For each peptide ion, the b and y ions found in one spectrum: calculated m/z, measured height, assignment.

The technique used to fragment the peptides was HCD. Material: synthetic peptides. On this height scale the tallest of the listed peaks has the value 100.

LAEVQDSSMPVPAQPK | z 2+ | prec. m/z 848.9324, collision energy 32
147.113	4	y1
185.128	37	b2
244.166	32	y2
314.171	55	b3
372.224	6	y3
413.239	11	b4
443.261	3	y4
540.314	100	y5
639.382	2	y6
642.816	1	y12++
656.325	3	b6
736.435	56	y7
743.357	2	b7
830.389	2	b8
867.476	12	y8
954.508	13	y9
961.430	1	b9
1041.540	18	y10
1058.482	1	b10
1156.567	26	y11
1157.551	10	b11
1284.625	21	y12
1383.694	6	y13
1512.736	1	y14

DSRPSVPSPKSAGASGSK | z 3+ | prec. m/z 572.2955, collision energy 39
147.113	24	y1
203.066	2	b2
234.145	16	y2
272.130	3	b5++
291.166	19	y3
321.664	2	b6++
359.167	23	b3
370.190	3	b7++
378.198	22	y4
396.714	7	y9++
413.706	2	b8++
445.241	16	y10++
449.235	7	y5
488.757	3	y11++
506.257	28	y6
537.283	4	y12++
543.252	27	b5
569.796	3	b11++
577.294	23	y7
605.315	1	b12++
633.826	1	b13++
642.321	100	b6
664.326	86	y8
739.373	3	b7
792.421	22	y9
800.426	1	y17++
826.405	55	b8
889.474	21	y10
976.506	6	y11
1051.553	2	b10
1073.559	3	y12

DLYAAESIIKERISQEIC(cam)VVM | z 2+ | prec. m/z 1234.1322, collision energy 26
150.058	1	y1
229.118	1	b2
392.182	1	b3
463.219	1	b4
508.226	1	y4
534.256	1	b5
621.310	1	y5
663.298	1	b6
750.330	1	b7
859.460	1	b15++
859.471	1	y14++
863.415	1	b8
878.411	1	y7
902.987	1	y15++
923.981	1	b16++
965.443	1	y8
967.508	1	y16++
976.499	1	b9
980.523	3	b17++
1003.026	1	y17++
1038.545	1	y18++
1060.538	2	b18++
1110.073	5	b19++
1120.077	1	y19++
1159.607	8	b20++
1176.619	1	y20++
1234.628	100	y10
1363.671	1	y11
1491.766	1	y12

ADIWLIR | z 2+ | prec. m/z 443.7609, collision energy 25
175.119	7	y1
187.071	12	b2
288.203	12	y2
294.187	2	y4++
300.155	6	b3
350.729	16	y5++
401.287	47	y3
408.242	1	y6++
486.235	5	b4
587.366	100	y4
599.319	2	b5
700.450	26	y5
712.403	1	b6
815.477	9	y6

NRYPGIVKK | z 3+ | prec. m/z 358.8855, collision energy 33
147.113	25	y1
187.642	4	y3++
217.611	2	b3++
244.184	2	y4++
266.137	1	b4++
271.151	99	b2
275.208	47	y2
294.648	1	b5++
321.221	5	y6++
374.276	37	y3
434.215	100	b3
480.803	1	y8++
487.360	10	y4
544.382	27	y5
588.289	89	b5
641.434	5	y6
701.373	8	b6
800.441	1	b7

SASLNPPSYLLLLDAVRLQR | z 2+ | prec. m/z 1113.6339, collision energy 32
159.076	4	b2
175.119	32	y1
246.108	18	b3
303.178	6	y2
359.193	8	b4
416.262	8	y3
473.235	10	b5
570.288	5	b6
572.363	4	y4
742.468	91	y6
857.495	8	y7
877.520	100	y15++
917.436	5	b9
991.083	4	y17++
1030.520	5	b10
1034.599	6	y18++
1083.663	4	y9
1143.604	7	b11
1484.800	5	b14
1754.032	5	y15

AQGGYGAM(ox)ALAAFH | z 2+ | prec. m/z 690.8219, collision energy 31
156.077	88	y1
200.103	100	b2
257.124	23	b3
303.145	41	y2
314.146	16	b4
374.182	41	y3
388.692	4	y7++
424.210	4	y8++
445.219	58	y4
452.721	4	y9++
477.209	8	b5
534.253	15	y10++
558.303	25	y5
562.763	2	y11++
591.274	5	y12++
605.268	2	b7
629.341	32	y6
655.303	4	y13++
752.303	3	b8
776.376	25	y7
823.340	3	b9
847.413	18	y8
904.435	61	y9
936.424	2	b10
1007.461	1	b11
1067.498	13	y10
1078.499	2	b12
1124.519	12	y11
1181.541	59	y12

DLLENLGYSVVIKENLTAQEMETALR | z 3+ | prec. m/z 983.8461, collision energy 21
175.119	5	y1
229.118	35	b2
342.202	23	b3
359.240	6	y3
460.288	13	y4
471.245	13	b4
585.288	14	b5
589.330	10	y5
698.372	38	b6
720.371	17	y6
755.393	11	b7
787.427	10	b14++
817.414	28	y14++
844.449	11	b15++
849.413	29	y7
873.956	16	y15++
900.991	21	b16++
918.457	8	b8
923.491	25	y16++
951.515	14	b17++
973.025	15	y17++
977.472	32	y8
1016.541	53	y18++
1048.509	37	y9
1051.062	8	b19++
1098.073	24	y19++
1126.583	100	y20++
1149.557	30	y10
1183.125	20	y21++
1240.147	41	y22++
1262.641	10	y11
1304.668	24	y23++

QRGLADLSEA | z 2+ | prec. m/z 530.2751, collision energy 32
219.098	8	y2
263.658	1	b5++
285.167	4	b2
306.130	9	y3
321.172	10	b6++
342.188	1	b3
377.714	7	b7++
419.214	1	y4
421.230	9	b8++
455.272	5	b4
485.751	2	b9++
526.310	14	b5
641.337	100	b6
754.421	51	b7
841.453	46	b8
970.495	7	b9